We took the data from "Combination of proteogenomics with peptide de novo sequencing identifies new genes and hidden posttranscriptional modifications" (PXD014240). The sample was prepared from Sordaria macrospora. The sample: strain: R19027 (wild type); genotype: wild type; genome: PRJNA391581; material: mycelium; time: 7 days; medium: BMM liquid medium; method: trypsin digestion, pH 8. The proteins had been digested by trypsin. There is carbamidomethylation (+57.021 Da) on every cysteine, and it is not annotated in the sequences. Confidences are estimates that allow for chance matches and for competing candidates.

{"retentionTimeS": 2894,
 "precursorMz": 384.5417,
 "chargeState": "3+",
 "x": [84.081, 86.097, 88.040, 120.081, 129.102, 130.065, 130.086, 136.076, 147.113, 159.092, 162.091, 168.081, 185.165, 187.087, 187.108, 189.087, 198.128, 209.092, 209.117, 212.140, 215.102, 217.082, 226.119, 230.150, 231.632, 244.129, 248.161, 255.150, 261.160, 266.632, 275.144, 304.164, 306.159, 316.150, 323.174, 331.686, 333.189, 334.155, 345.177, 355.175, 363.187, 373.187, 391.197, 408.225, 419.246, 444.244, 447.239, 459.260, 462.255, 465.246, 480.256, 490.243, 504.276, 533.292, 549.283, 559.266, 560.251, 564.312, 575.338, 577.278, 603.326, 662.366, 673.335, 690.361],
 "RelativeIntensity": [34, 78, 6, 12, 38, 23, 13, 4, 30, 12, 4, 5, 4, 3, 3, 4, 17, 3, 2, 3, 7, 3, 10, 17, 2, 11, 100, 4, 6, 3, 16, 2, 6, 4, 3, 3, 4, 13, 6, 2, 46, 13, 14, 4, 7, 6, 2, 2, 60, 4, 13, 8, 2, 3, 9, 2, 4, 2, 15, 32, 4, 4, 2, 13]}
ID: DKFWLVDTK
Match probability: 99%
Chemical formula: C55H82N12O15; Calculated monoisotopic mass: 1150.6023 Da; Precursor mass error: +0.9 ppm; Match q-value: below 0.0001; Protein match: Malic enzyme (SMACR_02528, A0A8S8ZTS4); Taxon: Sordaria macrospora; Measured neutral mass: 1150.603 Da; Order taken from the database: D1-K2
Marked peaks:
immonium K-NH3	84.081
immonium L/I	86.097
a1	88.040
immonium F	120.081
y1-H2O	129.102
y1-NH3	130.086
y1	147.113
immonium W	159.092
internal-VD-CO	187.108
internal-DT-CO	189.087
internal-VD	215.102
internal-DT	217.082
b2-H2O	226.119
y2-H2O	230.150
y4 2+	231.632
b2	244.129
y2	248.161
internal-FW-CO	306.159
internal-VDT	316.150
internal-FW	334.155
y3-H2O	345.177
y3	363.187
b3-H2O	373.187
b3	391.197
y4-H2O	444.244
internal-FWL	447.239
y4	462.255
a4	549.283
b4-H2O	559.266
b4-NH3	560.251
y5	575.338
b4	577.278
a5	662.366
b5-NH3	673.335
b5	690.361